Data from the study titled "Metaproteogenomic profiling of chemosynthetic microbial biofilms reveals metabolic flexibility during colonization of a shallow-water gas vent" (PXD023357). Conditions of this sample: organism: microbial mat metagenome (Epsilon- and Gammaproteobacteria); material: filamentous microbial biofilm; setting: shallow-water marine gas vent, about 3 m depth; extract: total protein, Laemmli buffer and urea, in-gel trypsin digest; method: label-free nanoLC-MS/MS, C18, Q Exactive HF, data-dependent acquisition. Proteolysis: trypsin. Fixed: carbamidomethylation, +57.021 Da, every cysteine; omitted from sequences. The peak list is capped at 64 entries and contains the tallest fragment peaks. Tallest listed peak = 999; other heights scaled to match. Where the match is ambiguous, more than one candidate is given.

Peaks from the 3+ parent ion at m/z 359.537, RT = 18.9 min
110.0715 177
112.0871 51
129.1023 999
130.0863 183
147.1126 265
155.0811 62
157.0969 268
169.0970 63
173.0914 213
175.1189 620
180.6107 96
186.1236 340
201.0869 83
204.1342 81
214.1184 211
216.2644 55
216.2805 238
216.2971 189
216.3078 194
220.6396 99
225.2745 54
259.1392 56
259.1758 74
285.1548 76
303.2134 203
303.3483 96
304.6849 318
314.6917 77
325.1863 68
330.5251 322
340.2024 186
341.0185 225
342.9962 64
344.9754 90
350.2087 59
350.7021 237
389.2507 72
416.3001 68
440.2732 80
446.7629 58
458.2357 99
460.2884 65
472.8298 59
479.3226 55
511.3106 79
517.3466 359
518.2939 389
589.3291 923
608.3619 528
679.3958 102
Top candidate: SPNVAPAHKR
Confidence in the match: near certain
Explained intensity: 33%; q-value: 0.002; Measured neutral mass: 1075.589 Da
Assignments:
immonium H 110.0715
immonium R-NH3 112.0871
a2 157.0969
y1 175.1189
y3^2 220.6396
internal-NVA 285.1548
y2 303.2134
y5^2 304.6849
y9^3 330.5251
y6^2 340.2024
y3 440.2732
y8^2 446.7629
y4 511.3106
y5 608.3619
y6 679.3958